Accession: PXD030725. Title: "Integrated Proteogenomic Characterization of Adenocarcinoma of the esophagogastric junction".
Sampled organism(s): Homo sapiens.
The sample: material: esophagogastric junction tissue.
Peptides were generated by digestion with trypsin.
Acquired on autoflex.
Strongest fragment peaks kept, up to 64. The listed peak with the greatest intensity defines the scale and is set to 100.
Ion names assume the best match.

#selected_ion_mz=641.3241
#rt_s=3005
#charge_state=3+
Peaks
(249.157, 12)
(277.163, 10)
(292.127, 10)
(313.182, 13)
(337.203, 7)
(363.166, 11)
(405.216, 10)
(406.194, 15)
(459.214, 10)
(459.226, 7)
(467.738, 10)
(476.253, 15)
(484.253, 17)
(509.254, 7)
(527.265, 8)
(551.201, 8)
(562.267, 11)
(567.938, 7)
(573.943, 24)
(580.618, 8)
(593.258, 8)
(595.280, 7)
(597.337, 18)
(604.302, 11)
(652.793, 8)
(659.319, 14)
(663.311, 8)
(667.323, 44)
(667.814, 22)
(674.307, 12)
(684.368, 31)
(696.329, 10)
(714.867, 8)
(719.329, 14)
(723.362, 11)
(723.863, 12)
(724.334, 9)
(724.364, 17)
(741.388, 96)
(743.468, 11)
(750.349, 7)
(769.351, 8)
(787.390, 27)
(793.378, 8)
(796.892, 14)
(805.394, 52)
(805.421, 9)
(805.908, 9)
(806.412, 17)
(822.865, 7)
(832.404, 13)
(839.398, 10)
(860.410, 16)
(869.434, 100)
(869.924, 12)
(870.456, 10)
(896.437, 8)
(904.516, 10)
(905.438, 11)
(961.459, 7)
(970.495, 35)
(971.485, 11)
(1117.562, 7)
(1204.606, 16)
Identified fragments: internal QY 292.127; b3 313.182; internal AQY 363.166; internal QYI 405.216; internal YIE 406.194; b4-NH3 459.226; b4 476.253; y4 484.253; y5 597.337; y12²⁺ 667.323; y6 684.368; y13-H2O²⁺ 714.867; y13²⁺ 723.863; y7-NH3 724.364; y7 741.388; b7-H2O 787.390; y14-NH3²⁺ 796.892; y14²⁺ 805.394; b7 805.421; y15-H2O²⁺ 860.410; y8 869.434; y16-NH3²⁺ 896.437; y9 970.495; y10 1117.562; y11 1204.606
Peptide: LAQYIESFTQGSIEAHK (confidence 99%)
Mods: none
Chemical formula: C86H132N22O28
Theoretical neutral mass: 1920.9581 Da
Backbone bonds with an ion: 11 of 16
Protein match: Dipeptidyl peptidase 3 (DPP3, Q9NY33)
Measured neutral mass: 1920.950 Da
Cleavage: one end was not made by the enzyme